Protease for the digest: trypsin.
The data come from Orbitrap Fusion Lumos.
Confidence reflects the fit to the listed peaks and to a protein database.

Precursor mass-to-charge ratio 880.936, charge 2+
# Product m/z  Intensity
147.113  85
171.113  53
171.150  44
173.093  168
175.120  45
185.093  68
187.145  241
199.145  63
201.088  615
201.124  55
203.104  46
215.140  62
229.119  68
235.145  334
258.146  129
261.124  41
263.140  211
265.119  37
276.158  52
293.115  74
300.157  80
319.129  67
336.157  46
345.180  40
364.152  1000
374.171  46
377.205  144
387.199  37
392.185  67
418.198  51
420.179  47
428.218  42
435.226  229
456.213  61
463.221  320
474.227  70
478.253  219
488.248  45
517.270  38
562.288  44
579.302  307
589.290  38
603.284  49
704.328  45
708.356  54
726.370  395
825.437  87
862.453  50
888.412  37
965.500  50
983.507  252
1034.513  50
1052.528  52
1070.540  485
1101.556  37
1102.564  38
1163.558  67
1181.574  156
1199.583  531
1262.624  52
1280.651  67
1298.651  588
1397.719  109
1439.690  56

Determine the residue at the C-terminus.
Lysine [K].

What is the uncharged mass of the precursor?
The m/z less the proton mass (1.00728), all multiplied by 2, is 1759.857 Da.

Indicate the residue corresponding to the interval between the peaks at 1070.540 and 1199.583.
The gap equals 129.043 and corresponds to glutamate (E), which has a residue mass of 129.043.

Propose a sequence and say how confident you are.
- AEYVVESTGVFTTTEK (confidence 99%)

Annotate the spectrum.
{"y1": 147.113, "internal-VV-CO": 171.150, "a2": 173.093, "internal-TT-H2O": 185.093, "internal-VV": 199.145, "b2": 201.088, "internal-VE-CO": 201.124, "internal-TT": 203.104, "internal-VE": 229.119, "internal-YV-CO": 235.145, "y2-H2O": 258.146, "internal-YV": 263.140, "internal-EY-CO": 265.119, "y2": 276.158, "internal-EY": 293.115, "a3": 336.157, "internal-STGV": 345.180, "b3": 364.152, "internal-EYV-H2O": 374.171, "y3": 377.205, "internal-EYV": 392.185, "a4": 435.226, "b4": 463.221, "y4": 478.253, "b5": 562.288, "y5": 579.302, "y6-H2O": 708.356, "y6": 726.370, "y7": 825.437, "y9-H2O": 965.500, "y9": 983.507, "y10-H2O": 1052.528, "y10": 1070.540, "y11-H2O": 1181.574, "y11": 1199.583, "y12-H2O": 1280.651, "y12": 1298.651, "y13": 1397.719}

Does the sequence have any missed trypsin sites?
Zero missed sites.

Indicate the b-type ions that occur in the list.
b2, b3, b4 and b5.

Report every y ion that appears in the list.
y1, y2, y3, y4, y5, y6, y7, y9, y10, y11, y12 and y13.